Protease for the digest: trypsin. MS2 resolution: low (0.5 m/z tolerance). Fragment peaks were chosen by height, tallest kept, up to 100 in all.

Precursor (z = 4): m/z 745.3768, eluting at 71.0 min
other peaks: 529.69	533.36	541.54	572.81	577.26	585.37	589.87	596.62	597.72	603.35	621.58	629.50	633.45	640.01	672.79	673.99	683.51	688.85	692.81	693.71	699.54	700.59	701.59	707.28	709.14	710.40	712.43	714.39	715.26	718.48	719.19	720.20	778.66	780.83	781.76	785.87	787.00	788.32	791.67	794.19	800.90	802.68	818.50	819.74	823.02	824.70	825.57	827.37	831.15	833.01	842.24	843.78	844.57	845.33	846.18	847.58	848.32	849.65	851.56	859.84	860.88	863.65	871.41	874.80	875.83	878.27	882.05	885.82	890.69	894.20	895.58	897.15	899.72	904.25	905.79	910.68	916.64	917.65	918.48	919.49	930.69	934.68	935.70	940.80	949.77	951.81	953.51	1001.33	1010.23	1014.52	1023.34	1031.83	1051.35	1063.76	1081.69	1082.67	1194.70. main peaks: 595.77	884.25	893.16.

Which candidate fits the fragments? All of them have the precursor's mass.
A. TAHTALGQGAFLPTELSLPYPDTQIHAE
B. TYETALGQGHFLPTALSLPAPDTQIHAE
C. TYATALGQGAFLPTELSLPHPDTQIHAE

C, i.e. TYATALGQGAFLPTELSLPHPDTQIHAE. Matches (b and y ions) = 11 for A, 10 for B and 23 for C.

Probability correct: 0.99
Annotation: 910.68 y8+ | 893.16 y16++ | 595.77 y16+++ | 633.45 y17+++ | 1023.34 y18++ | 787.00 y22+++ | 621.58 b6+ | 863.65 b9+ | 934.68 b10+ | 1081.69 b11+ | 1194.70 b12+ | 884.25 y16-H2O++ | 935.70 b10+ iso1 | 1082.67 b11+ iso1